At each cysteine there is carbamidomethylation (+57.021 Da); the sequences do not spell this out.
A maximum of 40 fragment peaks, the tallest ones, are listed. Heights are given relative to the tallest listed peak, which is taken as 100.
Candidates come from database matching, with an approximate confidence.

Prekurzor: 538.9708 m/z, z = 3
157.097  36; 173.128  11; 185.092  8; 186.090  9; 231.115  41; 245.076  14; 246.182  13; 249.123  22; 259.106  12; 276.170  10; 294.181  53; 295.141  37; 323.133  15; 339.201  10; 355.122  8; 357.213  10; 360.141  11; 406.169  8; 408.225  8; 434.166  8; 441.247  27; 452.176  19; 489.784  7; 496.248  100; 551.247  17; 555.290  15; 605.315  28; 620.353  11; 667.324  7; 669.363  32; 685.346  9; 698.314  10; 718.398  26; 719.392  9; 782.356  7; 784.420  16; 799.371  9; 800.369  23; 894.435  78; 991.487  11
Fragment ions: y2 (246.182); b3-H2O (339.201); b3 (357.213); y5 (605.315); y6 (718.398); b7 (784.420)
Leading candidate: DKLIGQEIITEEVK
Estimated confidence: highly likely
Competing matches: n/a
Modified residues: none
Bonds covered: 5 of 13
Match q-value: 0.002
Residues whose order the peaks leave open: D1-L3, I4-E7, T10-E12, V13-K14

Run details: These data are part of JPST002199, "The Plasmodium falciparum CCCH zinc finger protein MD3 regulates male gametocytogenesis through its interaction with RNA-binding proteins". Sample details: organism: Plasmodium falciparum. Proteins were subjected to digestion with trypsin. Fragmentation type: HCD.